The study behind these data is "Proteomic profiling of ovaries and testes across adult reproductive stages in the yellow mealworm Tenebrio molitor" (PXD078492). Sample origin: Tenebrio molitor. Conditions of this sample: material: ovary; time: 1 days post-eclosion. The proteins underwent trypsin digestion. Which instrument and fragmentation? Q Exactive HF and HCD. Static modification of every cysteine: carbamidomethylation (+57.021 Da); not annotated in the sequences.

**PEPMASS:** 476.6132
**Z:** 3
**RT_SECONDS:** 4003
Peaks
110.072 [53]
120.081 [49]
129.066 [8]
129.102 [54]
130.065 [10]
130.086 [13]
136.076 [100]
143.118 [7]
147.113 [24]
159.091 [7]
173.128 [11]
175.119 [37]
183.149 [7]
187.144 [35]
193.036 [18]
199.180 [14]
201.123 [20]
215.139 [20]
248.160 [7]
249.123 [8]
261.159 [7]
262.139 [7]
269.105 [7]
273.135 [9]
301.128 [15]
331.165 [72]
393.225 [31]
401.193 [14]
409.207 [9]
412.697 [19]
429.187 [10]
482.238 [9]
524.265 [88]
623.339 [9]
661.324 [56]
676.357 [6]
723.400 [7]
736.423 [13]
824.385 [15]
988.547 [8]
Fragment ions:
- 147.113: y1 +K
- 262.139: y2 +D
- 409.207: y3 +F
- 988.547: y9
- 129.102: y1-H2O
- 130.086: y1-NH3
- 120.081: Imm-F
Match: TPLKPAGQLIFDK
Confidence: probable
Matched intensity: 18%; Cleavages seen: 4 of 12; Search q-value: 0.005; Species: Tenebrio molitor; Precursor neutral mass: 1426.818 Da; Order taken from the database: T1-K4, P5-I10